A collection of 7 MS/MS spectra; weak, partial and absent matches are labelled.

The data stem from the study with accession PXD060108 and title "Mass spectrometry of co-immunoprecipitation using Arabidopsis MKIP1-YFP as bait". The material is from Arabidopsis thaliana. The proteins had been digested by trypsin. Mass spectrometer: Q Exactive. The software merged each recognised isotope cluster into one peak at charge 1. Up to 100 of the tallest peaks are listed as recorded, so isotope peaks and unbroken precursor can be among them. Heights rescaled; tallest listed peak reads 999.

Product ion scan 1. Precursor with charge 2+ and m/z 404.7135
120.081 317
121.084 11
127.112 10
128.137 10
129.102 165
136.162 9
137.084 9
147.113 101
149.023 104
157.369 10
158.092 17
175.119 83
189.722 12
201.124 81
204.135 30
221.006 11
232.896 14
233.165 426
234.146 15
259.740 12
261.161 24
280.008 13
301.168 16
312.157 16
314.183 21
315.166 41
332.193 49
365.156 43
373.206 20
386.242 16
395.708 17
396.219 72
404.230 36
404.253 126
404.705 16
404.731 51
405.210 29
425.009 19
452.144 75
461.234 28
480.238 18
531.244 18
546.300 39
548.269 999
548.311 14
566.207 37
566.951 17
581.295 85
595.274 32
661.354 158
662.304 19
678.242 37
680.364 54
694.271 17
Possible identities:
#1 FISEQGK | 99%
Elemental formula: C36H57N9O12
Matched intensity: 67%
Protein: Small ribosomal subunit protein bS18c (rps18, P56807)
Annotation: y1+ (147.113) | y2+ (204.135) | y3+ (332.193) | y4+ (461.234) | y5+ (548.269) | y6+ (661.354) | b2+ (261.161) | y1-H2O+ (129.102) | y3-H2O+ (314.183) | y3-NH3+ (315.166) | y5-NH3+ (531.244) | a2+ (233.165) | p-H2O++ (395.708) | int(IS) (201.124) | imm(F) (120.081) | imm(F) 13C (121.084)

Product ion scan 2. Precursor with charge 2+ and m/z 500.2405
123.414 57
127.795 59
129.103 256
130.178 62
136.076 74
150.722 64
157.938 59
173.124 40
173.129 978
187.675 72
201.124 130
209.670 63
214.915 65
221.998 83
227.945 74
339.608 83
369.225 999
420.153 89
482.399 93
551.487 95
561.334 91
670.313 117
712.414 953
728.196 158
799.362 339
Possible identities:
#1 TVEGEDPPR | 90%
Elemental formula: C41H66N12O17
Matched intensity: 50%
Annotation: y3+ (369.225) | y6+ (670.313) | y7+ (799.362) | b2+ (201.124) | a2+ (173.129)

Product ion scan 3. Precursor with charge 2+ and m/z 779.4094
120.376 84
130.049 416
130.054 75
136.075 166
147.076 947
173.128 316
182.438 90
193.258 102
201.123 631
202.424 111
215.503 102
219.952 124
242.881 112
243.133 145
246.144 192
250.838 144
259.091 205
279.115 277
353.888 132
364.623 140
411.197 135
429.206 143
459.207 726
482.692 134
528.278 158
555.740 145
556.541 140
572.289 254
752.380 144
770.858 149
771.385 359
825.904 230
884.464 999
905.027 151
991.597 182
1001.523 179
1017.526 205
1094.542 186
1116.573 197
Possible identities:
#1 SLEEIQALLNNSVQ | 99%
Elemental formula: C66H112N18O25
Matched intensity: 57%
Annotation: y1+ (147.076) | y2+ (246.144) | b2+ (201.123) | b4+ (459.207) | b5+ (572.289) | b7+ (771.385) | b8+ (884.464) | y1-NH3+ (130.049) | y4-H2O+ (429.206) | a2+ (173.128) | int(LE) (243.133) | int(EE) (259.091)

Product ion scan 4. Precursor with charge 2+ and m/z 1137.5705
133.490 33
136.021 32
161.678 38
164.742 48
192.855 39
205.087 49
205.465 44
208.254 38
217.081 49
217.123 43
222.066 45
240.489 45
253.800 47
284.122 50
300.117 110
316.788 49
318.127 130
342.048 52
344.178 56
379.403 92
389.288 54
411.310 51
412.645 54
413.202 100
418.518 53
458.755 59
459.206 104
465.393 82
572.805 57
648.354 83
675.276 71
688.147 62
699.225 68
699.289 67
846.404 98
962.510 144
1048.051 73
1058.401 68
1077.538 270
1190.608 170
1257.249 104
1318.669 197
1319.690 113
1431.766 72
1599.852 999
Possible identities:
#1 SETLEDPAIQIDGGTVTEAVTK | 90%
Elemental formula: C96H160N24O39
Matched intensity: 60%
Annotation: y6+ (648.354) | y10+ (962.510) | y11+ (1077.538) | y12+ (1190.608) | y13+ (1318.669) | y14+ (1431.766) | y16+ (1599.852) | b2+ (217.081) | b3+ (318.127) | b6+ (675.276) | b3-H2O+ (300.117) | b4-H2O+ (413.202) | int(DPA) (284.122) | int(ETL) (344.178) | int(TLED) (459.206)

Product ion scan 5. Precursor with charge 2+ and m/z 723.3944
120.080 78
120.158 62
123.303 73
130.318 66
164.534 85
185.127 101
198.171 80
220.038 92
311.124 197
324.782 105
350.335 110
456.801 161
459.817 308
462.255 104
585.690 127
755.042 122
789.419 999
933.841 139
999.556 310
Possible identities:
#1 LAFDPIPFELQR | 85%
Elemental formula: C69H104N16O18
Matched intensity: 45%
Annotation: y6+ (789.419) | y8+ (999.556) | b2+ (185.127) | imm(F) (120.080)

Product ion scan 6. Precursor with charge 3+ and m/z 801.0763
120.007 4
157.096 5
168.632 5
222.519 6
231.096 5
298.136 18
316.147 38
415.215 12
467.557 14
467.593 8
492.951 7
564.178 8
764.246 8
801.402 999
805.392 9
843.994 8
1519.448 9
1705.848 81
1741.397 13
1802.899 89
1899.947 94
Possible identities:
#1 [Acetyl]-TTAVSPPPPQEQQLVHASQTSR | 60%
Annotation: y15+ (1705.848) | y16+ (1802.899) | y17+ (1899.947) | b3+ (316.147) | b4+ (415.215) | b3-H2O+ (298.136)

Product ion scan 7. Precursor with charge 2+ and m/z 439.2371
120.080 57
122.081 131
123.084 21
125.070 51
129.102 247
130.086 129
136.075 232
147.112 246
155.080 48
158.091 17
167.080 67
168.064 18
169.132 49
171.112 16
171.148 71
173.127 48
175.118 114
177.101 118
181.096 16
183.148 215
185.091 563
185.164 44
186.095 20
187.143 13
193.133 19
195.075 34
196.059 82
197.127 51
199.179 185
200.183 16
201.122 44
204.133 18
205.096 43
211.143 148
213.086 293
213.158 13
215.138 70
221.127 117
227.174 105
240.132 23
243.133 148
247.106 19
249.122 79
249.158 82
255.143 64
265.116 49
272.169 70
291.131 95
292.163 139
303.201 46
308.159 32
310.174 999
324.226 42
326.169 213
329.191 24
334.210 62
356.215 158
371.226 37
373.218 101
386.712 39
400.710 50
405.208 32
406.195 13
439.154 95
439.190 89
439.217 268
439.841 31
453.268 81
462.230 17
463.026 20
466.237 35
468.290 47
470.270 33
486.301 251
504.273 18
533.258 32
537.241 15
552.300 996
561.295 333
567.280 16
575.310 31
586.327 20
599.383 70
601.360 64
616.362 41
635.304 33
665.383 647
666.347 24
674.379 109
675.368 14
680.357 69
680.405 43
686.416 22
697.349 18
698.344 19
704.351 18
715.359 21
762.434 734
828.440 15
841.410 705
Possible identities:
#1 DPLIEYK | 98%
Elemental formula: C41H64N8O13
Matched intensity: 58%
Annotation: y1+ (147.112) | y2+ (310.174) | y4+ (552.300) | y5+ (665.383) | y6+ (762.434) | b2+ (213.086) | b3+ (326.169) | y1-H2O+ (129.102) | y1-NH3+ (130.086) | y2-H2O+ (292.163) | b2-H2O+ (195.075) | b3-H2O+ (308.159) | a2+ (185.091) | int(PL-CO) (183.148) | int(LI-CO) (199.179) | int(PL) (211.143) | int(IE-CO) (215.138) | int(LI) (227.174) | int(IE) (243.133) | int(PLI) (324.226) | int(LIE) (356.215) | int(IEY) (406.195) | int(PLIE) (453.268) | imm(Y) (136.075) | a2+ 13C (186.095) | int(LI-CO) 13C (200.183)